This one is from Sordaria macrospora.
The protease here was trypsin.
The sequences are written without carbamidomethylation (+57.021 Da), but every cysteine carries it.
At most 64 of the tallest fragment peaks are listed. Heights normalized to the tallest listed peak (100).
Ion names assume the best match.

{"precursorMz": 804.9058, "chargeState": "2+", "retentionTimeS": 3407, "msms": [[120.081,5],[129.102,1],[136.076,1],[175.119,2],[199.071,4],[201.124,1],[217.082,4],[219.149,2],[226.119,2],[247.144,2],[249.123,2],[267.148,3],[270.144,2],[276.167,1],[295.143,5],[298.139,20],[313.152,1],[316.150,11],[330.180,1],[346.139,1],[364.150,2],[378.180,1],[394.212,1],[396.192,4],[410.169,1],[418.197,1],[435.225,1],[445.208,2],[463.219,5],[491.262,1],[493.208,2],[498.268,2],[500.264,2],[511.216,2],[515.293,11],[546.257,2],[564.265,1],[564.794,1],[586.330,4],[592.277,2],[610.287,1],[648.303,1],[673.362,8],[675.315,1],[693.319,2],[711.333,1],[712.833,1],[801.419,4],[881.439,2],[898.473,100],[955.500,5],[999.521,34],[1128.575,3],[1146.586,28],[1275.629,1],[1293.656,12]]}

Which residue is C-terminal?
R (arginine).

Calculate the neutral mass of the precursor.
1607.797 Da, found by subtracting 1.00728 from the m/z and multiplying the difference by 2.

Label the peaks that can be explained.
175.119 is y1, 276.167 is y2, 515.293 is y5, 586.330 is y6, 673.362 is y7, 801.419 is y8, 898.473 is y9, 999.521 is y10, 500.264 is y10 2+, 1146.586 is y11, 1293.656 is y12, 217.082 is b2, 316.150 is b3, 463.219 is b4, 610.287 is b5, 711.333 is b6, 330.180 is y3-NH3, 498.268 is y5-NH3, 881.439 is y9-NH3, 491.262 is y10-H2O 2+, 1128.575 is y11-H2O, 564.794 is y11-H2O 2+, 199.071 is b2-H2O, 298.139 is b3-H2O, 445.208 is b4-H2O, 592.277 is b5-H2O, 693.319 is b6-H2O, 435.225 is a4, 201.124 is TV internal, 219.149 is VF-CO internal, 226.119 is PQ internal, 247.144 is VF internal, 249.123 is FT internal, 267.148 is FF-CO internal, 295.143 is FF internal, 313.152 is PQS internal, 378.180 is FFT-H2O internal, 394.212 is VFF internal, 396.192 is FFT internal, 120.081 is Imm-F

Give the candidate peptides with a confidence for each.
1) DTVFFTPQSAPAATR (confidence 99%)

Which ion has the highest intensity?
Assignment for m/z 898.473: y9, i.e. the last 9 residues (PQSAPAATR), charge 1+.